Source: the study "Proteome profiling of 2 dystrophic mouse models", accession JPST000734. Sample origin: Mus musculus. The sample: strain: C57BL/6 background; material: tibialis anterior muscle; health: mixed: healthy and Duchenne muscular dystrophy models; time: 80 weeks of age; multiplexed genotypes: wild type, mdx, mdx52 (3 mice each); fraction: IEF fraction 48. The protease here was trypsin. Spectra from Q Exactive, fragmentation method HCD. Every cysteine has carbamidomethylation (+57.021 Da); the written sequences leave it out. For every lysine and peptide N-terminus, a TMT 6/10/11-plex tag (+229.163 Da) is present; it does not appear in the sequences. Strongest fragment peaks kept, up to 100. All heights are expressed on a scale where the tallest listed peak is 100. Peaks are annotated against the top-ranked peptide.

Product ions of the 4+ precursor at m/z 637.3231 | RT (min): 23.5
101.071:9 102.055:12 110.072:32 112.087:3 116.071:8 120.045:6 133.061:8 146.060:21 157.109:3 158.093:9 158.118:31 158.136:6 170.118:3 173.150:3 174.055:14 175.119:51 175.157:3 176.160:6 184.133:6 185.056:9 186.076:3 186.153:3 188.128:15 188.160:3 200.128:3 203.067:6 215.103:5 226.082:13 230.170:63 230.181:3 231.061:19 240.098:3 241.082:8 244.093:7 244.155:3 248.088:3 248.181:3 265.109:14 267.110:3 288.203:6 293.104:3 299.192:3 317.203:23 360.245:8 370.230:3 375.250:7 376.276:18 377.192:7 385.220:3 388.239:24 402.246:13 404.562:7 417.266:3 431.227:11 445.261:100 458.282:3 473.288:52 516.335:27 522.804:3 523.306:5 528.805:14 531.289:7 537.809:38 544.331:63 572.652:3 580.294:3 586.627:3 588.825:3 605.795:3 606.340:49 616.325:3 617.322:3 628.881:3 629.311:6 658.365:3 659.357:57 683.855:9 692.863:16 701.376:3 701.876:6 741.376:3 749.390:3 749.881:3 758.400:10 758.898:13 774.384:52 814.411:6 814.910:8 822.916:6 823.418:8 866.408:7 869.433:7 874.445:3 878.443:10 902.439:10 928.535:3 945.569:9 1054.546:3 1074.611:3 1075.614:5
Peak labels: y1 +R (175.119) | y2 +I (288.203) | y3 +N (402.246) | y4 +E (531.289) | y6 +GK (945.569) | y6 2+ (473.288) | y7 +E (1074.611) | y7 2+ (537.809) | y8 2+ +H (606.340) | y8 3+ (404.562) | y9 2+ +W(kyn) (701.376) | y10 2+ +N (758.400) | y11 2+ +E (822.916) | b1 +S (317.203) | b2 +A (388.239) | b3 +G (445.261) | b4 +V (544.331) | b5 +D (659.357) | b6 +D (774.384) | b7 +Q (902.439) | y1-H2O (157.109) | y1-NH3 (158.093) | y3-NH3 (385.220) | y6-NH3 (928.535) | y7-H2O 2+ (528.805) | y9-NH3 2+ (692.863) | y10-H2O 2+ (749.390) | y10-NH3 2+ (749.881) | y11-NH3 2+ (814.411) | y12-NH3 2+ (878.443) | b2-H2O (370.230) | a2 (360.245) | a3 (417.266) | a4 (516.335) | a7 (874.445) | int DD-CO (203.067) | int VD (215.103) | int DD (231.061) | int DQ (244.093) | int HE (267.110) | imm(Q) (101.071) | imm(E) (102.055) | imm(H) (110.072) | imm(R-NH3) (112.087) | whole tag (230.170) | y10 2+ isotope (758.898) | y11-NH3 2+ isotope (814.910) | y11 2+ isotope (823.418)
Putative peptide: SAGVDDQENW(kyn)HEGKENIR
How sure: 90%
Alternatives: none in contention
Elemental formula: C101[13C]8H170N30[15N]2O38
Error: +2.7 ppm
Backbone bonds with an ion: 16 of 17
Neutral mass: 2545.263 Da